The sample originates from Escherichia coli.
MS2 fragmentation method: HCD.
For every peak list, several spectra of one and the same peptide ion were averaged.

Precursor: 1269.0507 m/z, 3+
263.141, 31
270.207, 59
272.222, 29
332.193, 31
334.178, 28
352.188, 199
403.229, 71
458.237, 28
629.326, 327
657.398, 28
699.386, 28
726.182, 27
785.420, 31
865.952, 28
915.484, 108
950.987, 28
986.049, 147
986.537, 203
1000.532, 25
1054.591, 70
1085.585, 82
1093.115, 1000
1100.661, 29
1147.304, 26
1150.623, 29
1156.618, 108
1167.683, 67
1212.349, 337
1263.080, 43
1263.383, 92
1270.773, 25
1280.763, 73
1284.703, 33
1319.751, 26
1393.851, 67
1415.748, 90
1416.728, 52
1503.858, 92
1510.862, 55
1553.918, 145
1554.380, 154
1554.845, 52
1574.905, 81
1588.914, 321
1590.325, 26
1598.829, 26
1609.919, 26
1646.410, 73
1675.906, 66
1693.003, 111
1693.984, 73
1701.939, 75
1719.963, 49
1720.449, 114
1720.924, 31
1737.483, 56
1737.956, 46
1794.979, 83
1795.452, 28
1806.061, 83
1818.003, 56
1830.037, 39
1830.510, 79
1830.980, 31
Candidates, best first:
- GIPVFNAPFSNTRSVAELVIGELLLLLRGVPEANAK (fairly confident)
Mods: none | Formula: C174H286N46O49 | Matched intensity: 45% | Bond coverage: 17 of 35 | Source protein: D-3-phosphoglycerate dehydrogenase (serA, P0A9T0) | Protein positions: 98-133 | Protein's organism: Escherichia coli | Order taken from the database: G1-I2, P3-V4, N6-A7, P8-L18, E22-L23, L27-R28, G29-V30, P31-E32, N34-A35
Annotated peaks:
mz,ion
332.193,y3
403.229,y4
458.237,internal-PVFN
629.326,y6
699.386,b7
785.420,y8
950.987,b18^2+
1000.532,b19^2+
1054.591,y10
1085.585,b21^2+
1100.661,y21-H2O^2+
1167.683,y11
1212.349,y34^3+
1263.383,p-NH3^3+
1280.763,y12
1319.751,b25^2+
1393.851,y13
1510.862,b28^2+
1588.914,b30^2+
1646.410,y31^2+
1693.003,y16
1693.984,y16 iso1
1701.939,b32^2+
1719.963,y32^2+
1720.449,y32^2+ iso1
1720.924,y32^2+ iso2
1737.483,b33^2+
1806.061,y17
1818.003,y34^2+
1830.037,b35^2+
1830.510,b35^2+ iso1